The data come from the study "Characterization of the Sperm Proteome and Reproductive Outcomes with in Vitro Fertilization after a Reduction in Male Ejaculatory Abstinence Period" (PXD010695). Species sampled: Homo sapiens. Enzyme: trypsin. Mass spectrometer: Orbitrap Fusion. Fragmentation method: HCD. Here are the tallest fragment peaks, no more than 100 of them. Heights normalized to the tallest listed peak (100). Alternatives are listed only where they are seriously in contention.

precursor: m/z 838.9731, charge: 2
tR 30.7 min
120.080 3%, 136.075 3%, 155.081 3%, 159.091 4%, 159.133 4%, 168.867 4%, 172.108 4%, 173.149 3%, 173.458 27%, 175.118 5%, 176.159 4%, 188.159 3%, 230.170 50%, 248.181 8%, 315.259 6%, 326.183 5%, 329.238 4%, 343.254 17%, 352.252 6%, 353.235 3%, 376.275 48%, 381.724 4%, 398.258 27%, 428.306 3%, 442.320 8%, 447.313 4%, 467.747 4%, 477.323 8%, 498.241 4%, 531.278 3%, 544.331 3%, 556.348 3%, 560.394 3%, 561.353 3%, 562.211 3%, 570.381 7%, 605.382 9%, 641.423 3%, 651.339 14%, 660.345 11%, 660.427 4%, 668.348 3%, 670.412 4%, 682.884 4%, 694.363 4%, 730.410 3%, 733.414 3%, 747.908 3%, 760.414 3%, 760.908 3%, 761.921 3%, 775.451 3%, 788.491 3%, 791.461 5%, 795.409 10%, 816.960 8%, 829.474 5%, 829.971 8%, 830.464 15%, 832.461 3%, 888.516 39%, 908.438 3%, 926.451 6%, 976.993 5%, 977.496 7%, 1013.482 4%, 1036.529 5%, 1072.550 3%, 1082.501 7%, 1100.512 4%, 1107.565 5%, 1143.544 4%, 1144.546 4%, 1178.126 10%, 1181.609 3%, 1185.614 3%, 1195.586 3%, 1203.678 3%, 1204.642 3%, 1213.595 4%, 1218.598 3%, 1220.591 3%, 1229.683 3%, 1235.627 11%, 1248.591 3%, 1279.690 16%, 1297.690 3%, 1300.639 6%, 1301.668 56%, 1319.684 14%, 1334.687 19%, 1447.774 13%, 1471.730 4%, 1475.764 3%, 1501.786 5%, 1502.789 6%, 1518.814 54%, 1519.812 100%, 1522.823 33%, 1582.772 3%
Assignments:
376.275,y1 +K[TMT6plex]
1036.529,y6
1107.565,y7 +A
1235.627,y8 +Q
1334.687,y9 +V
343.254,b1 +[TMT6plex]-L
442.320,b2 +V
570.381,b3 +Q
641.423,b4 +A
788.491,b5 +F
1301.668,b9
1218.598,y8-NH3
315.259,a1
829.971,prec-H2O++
830.464,prec-NH3++
120.080,imm F
230.170,intact tag
Potential peptides:
1. [TMT6plex]-LVQAFQFTDK[TMT6plex] + a sodium ion in place of a proton (+21.982 Da) (site open)	good, 90%
Protein match: Peroxiredoxin-1 (PRDX1, Q06830)
Organism: Homo sapiens